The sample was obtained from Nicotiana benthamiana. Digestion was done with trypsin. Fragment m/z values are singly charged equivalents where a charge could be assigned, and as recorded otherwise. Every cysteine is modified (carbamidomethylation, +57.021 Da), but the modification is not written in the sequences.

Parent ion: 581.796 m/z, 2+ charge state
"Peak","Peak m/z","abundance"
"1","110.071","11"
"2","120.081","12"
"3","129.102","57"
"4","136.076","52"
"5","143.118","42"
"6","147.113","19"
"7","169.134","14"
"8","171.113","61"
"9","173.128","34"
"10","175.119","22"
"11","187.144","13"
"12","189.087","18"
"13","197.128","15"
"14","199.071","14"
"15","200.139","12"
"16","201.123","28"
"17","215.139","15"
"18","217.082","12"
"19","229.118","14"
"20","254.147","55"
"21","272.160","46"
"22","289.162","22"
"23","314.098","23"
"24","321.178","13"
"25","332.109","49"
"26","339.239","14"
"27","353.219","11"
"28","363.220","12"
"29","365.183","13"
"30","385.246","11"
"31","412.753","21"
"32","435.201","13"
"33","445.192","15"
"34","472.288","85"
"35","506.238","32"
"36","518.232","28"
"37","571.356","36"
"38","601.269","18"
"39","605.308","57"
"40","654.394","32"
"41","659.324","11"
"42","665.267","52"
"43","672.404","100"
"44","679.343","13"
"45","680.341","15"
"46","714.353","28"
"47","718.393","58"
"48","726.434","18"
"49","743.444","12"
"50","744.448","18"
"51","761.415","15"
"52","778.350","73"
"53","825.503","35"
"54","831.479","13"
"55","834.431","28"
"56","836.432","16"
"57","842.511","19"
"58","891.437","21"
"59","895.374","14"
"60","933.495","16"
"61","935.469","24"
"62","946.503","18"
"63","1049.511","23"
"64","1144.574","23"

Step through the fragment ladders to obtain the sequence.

The uncharged mass of the precursor at m/z 581.796 (2+) is 1161.577 Da.

From the C-terminus, the y series, with water plus one proton (19.018) as its origin:
y1 147.113: +128.095 = K
y3 435.201: +288.088 = a gap that fits C(+57.02) + Q (order open)
y4 506.238: +71.037 = A
y5 605.308: +99.070 = V
y6 718.393: +113.085 = L/I
y7 831.479: +113.086 = L/I
y8 946.503: +115.024 = D
End of the y ladder to MH+: 216.08 = a gap that fits D + T, or E + S (order open)

b-ion ladder, read starting at the N-terminus, from a single proton (1.007):
b2 217.082: +216.075 = a gap that fits D + T, or E + S (order open)
b3 332.109: +115.027 = D
b4 445.192: +113.083 = L/I

Putting the steps together: (216.075 Da)DLLVA(288.088 Da)K. This is not a full sequence. L stands for leucine or isoleucine, which have the same mass.

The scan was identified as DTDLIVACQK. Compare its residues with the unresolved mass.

216.075: DT, 216.075 by calculation
288.088: C(+57.02)Q, 288.089 by calculation
Whole peptide: calculated 1161.570 Da, measured 1161.577.

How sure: 0.90
Fragment ions: y6 (718.393), y5 (605.308), y1-H2O (129.102), b3 (332.109), y4 (506.238), b3-H2O (314.098), y1 (147.113), y8 (946.503), a2 (189.087), b4 (445.192), b2-H2O (199.071), y7 (831.479), y3 (435.201), b2 (217.082)